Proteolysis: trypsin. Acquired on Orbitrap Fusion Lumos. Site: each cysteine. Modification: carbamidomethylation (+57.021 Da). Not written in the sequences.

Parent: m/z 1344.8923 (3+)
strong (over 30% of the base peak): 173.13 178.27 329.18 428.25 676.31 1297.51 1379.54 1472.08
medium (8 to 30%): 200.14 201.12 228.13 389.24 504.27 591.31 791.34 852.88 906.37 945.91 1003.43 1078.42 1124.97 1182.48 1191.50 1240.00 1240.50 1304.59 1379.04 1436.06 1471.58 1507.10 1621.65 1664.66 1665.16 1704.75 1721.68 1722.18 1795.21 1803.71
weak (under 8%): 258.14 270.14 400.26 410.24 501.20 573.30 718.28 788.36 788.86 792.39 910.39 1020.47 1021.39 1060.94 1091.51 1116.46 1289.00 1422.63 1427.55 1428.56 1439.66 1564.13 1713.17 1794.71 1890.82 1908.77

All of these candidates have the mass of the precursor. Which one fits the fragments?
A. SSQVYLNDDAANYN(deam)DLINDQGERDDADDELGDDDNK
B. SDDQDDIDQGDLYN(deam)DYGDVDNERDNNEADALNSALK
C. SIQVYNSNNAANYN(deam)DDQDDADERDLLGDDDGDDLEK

Answer: C
Matched b and y ions: 3 for A, 1 for B and 35 for C.

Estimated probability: 98%
Ion assignments: 389.24 y3 +LEK; 504.27 y4 +D; 676.31 y6 +GD; 791.34 y7 +D; 906.37 y8 +D; 1021.39 y9 +D; 1078.42 y10 +G; 1191.50 y11 +L; 1304.59 y12 +L; 788.36 y14^2+ +RD; 1704.75 y15 +E; 852.88 y15^2+; 910.39 y16^2+ +D; 1890.82 y17 +A; 945.91 y17^2+; 1003.43 y18^2+ +D; 1060.94 y19^2+ +D; 1124.97 y20^2+ +Q; 1182.48 y21^2+ +D; 1240.00 y22^2+ +D; 1297.51 y23^2+ +N(deam); 1379.04 y24^2+ +Y; 1436.06 y25^2+ +N; 1471.58 y26^2+ +A; 1507.10 y27^2+ +A; 1664.66 y30^2+ +SNN; 1721.68 y31^2+ +N; 201.12 b2 +SI; 329.18 b3 +Q; 428.25 b4 +V; 591.31 b5 +Y; 792.39 b7 +NS; 1020.47 b9 +NN; 1091.51 b10 +A; 1439.66 b13 +ANY; 258.14 y2-18; 1116.46 y20-17^2+; 1289.00 y23-17^2+; 1427.55 y25-17^2+; 1713.17 y31-17^2+; 1794.71 y32-17^2+; 410.24 b4-18; 573.30 b5-18; 1422.63 b13-17; 173.13 a2; 400.26 a4; 200.14 QV-28 internal; 228.13 QV internal; 788.86 y14^2+ iso1; 1240.50 y22^2+ iso1; 1379.54 y24^2+ iso1; 1472.08 y26^2+ iso1; 1665.16 y30^2+ iso1; 1722.18 y31^2+ iso1; 1795.21 y32-17^2+ iso1